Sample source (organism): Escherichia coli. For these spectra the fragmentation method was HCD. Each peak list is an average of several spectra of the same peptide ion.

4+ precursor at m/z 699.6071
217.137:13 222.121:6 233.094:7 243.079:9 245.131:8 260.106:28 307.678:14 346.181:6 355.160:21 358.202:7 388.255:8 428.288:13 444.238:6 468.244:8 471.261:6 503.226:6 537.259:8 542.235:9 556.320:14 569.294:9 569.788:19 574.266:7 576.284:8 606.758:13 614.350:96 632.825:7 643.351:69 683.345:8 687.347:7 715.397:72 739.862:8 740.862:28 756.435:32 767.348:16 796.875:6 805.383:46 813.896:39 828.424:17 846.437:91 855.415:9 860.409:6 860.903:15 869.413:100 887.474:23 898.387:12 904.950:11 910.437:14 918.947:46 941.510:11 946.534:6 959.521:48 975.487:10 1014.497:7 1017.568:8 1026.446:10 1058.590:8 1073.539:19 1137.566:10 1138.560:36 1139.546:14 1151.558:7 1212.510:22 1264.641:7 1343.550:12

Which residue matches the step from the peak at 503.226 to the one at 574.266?
Taking the difference yields 71.040, in agreement with alanine (A), residue mass 71.037.

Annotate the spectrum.
388.255 y3, 614.350 y5, 307.678 y5(2+), 715.397 y6, 358.202 y6(2+), 846.437 y7, 959.521 y8, 1058.590 y9, 260.106 b2, 503.226 b4, 574.266 b5, 687.347 b6, 1014.497 b9, 1151.558 b10, 576.284 b10(2+), 1264.641 b11, 632.825 b11(2+), 683.345 b12(2+), 740.862 b13(2+), 805.383 b14(2+), 537.259 b14(3+), 869.413 b15(2+), 918.947 b16(2+), 975.487 b17(2+), 828.424 y7-H2O, 941.510 y8-H2O, 471.261 y8-H2O(2+), 243.079 b2-NH3, 796.875 b14-NH3(2+), 860.409 b15-H2O(2+), 860.903 b15-NH3(2+), 910.437 b16-NH3(2+), 217.137 internal-LM-CO, 233.094 internal-MT, 245.131 internal-LM, 346.181 internal-LMT, 355.160 internal-PEQ, 468.244 internal-PEQL

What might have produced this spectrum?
{"MQKDALNNVHITDEQVLMTPEQLK": "99%"}

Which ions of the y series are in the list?
y3, y5, y6, y7, y8 and y9.

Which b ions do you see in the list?
b2, b4, b5, b6, b9, b10, b11, b12, b13, b14, b15, b16 and b17.